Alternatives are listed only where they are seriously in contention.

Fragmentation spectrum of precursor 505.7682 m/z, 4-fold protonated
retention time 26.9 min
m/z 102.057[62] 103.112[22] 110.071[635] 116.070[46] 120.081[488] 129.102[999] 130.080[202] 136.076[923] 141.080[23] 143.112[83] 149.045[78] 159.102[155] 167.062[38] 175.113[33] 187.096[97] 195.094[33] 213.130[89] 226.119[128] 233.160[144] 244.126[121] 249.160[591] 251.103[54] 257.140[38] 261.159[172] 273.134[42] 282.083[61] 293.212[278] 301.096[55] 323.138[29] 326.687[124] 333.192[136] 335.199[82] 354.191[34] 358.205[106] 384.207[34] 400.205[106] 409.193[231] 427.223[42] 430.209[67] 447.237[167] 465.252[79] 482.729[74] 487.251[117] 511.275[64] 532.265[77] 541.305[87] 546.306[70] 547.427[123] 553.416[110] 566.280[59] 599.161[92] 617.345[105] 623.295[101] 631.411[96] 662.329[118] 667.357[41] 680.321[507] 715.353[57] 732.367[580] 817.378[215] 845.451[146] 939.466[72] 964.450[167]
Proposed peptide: KDDKPLFLVFHGGSGSSTK
Confidence in the match: 99%
Mods: none
Formula: C91H142N24O28
Monoisotopic mass: 2019.0425 Da
Bonds covered: 10 of 18
Marked peaks: [(110.07, "Imm-H"), (116.07, "y2-NH3++"), (120.08, "Imm-F"), (129.10, "y1-H2O"), (226.12, "b2-H2O"), (244.13, "b2"), (273.13, "y9+++"), (335.20, "y3"), (409.19, "y9++"), (482.73, "y10++"), (487.25, "b4"), (532.27, "y11++"), (566.28, "y6"), (623.30, "y7"), (662.33, "y13++"), (680.32, "y8"), (817.38, "y9"), (964.45, "y10")]
Another precursor seems to contribute: YIDAVNWK/2 at m/z 504.76, with y2 333.19, y3 447.24, y4 546.31, y6 732.37, y7 845.45

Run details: Peptides were generated by digestion with trypsin.